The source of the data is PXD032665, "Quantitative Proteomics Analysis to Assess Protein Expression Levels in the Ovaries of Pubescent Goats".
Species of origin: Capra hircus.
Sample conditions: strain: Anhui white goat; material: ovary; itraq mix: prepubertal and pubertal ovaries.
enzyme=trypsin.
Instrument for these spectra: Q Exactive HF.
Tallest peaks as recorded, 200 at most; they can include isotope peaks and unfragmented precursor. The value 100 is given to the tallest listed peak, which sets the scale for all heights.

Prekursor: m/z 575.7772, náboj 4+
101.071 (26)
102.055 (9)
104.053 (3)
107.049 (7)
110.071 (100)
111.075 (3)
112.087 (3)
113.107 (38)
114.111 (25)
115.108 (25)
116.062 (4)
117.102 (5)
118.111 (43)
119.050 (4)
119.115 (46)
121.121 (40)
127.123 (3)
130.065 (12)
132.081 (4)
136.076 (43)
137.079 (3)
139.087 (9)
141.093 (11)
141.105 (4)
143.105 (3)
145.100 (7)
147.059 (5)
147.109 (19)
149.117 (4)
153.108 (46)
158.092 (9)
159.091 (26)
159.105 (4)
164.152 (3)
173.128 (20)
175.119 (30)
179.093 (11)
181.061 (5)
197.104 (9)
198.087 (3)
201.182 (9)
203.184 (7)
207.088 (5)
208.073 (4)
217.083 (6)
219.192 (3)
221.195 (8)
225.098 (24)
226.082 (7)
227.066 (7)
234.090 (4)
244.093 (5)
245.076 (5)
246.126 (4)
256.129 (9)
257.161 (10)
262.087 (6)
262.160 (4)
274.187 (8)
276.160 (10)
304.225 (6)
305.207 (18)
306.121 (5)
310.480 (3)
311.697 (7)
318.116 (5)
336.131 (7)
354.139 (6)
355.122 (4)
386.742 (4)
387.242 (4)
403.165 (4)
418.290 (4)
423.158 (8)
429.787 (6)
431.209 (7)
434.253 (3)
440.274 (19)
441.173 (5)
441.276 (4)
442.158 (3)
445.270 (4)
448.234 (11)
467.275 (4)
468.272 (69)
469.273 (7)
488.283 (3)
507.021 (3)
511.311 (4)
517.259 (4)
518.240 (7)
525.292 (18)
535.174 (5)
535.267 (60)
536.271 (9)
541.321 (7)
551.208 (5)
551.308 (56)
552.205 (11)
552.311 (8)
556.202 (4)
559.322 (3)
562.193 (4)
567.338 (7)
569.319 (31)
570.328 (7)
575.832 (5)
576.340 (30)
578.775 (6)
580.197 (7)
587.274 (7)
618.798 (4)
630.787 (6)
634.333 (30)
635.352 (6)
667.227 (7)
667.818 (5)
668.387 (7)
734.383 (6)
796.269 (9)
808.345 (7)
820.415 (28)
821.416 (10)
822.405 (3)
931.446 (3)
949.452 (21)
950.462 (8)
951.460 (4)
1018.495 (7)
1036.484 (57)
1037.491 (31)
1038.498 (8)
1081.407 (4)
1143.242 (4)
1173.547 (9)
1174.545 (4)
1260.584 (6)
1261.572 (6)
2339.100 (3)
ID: [+304.2054]-YTVQDESHSEWVSC[+71.0371]VR
How sure: 0.90
Formula: C92[13C]7H150N27[15N]O33S
Theoretical neutral mass: 2299.0846 Da
Mass error: -2.1 ppm
Share of listed intensity explained: 69%
Bonds covered: 13 of 15
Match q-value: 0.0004
Residues the ladder does not order: Q4-E6
Peak labels:
m/z 110.071: imm. H
m/z 468.272: b_1
m/z 535.267: y_4
m/z 1036.484: y_8
m/z 551.308: b_2-H2O
m/z 119.115: tag reporter
m/z 118.111: tag reporter
m/z 136.076: imm. Y
m/z 121.121: tag reporter
m/z 113.107: tag reporter
m/z 569.319: b_2
m/z 1037.491: y_8 isotope
m/z 634.333: y_5
m/z 175.119: y_1
m/z 820.415: y_6
m/z 159.091: imm. W
m/z 101.071: imm. Q
m/z 115.108: tag reporter
m/z 114.111: tag reporter
m/z 225.098: internal SH
m/z 949.452: y_7
m/z 440.274: a_1
m/z 448.234: y_3
m/z 257.161: y_2-NH3
m/z 821.416: y_6 isotope
m/z 536.271: y_4 isotope
m/z 158.092: y_1-NH3
m/z 102.055: imm. E
m/z 1173.547: y_9
m/z 197.104: internal SH-CO
m/z 274.187: y_2
m/z 1038.498: y_8 2nd isotope
m/z 552.311: b_2-H2O isotope
m/z 950.462: y_7 isotope
m/z 541.321: a_2
m/z 227.066: internal DE-H2O
m/z 587.274: y_9²⁺
m/z 336.131: internal ESH-H2O
m/z 469.273: b_1 isotope
m/z 808.345: y_13-NH3²⁺
m/z 1018.495: y_8-H2O
m/z 570.328: b_2 isotope
m/z 518.240: y_4-NH3
m/z 668.387: b_3
m/z 431.209: y_3-NH3
m/z 354.139: internal ESH
m/z 262.087: internal SC[+71.0371]
m/z 1260.584: y_10
m/z 217.083: internal ES
m/z 630.787: y_10²⁺
m/z 207.088: internal SH-H2O
m/z 244.093: internal QD
m/z 245.076: internal DE
m/z 667.818: b_9-NH3²⁺
m/z 441.173: internal ESHS
m/z 117.102: tag reporter
m/z 234.090: internal SC[+71.0371]-CO
m/z 1174.545: y_9 isotope
m/z 441.276: a_1 isotope
m/z 517.259: y_4-H2O
m/z 951.460: y_7 2nd isotope
m/z 137.079: imm. Y isotope
m/z 931.446: y_7-H2O
m/z 112.087: imm. R-NH3
m/z 111.075: imm. H isotope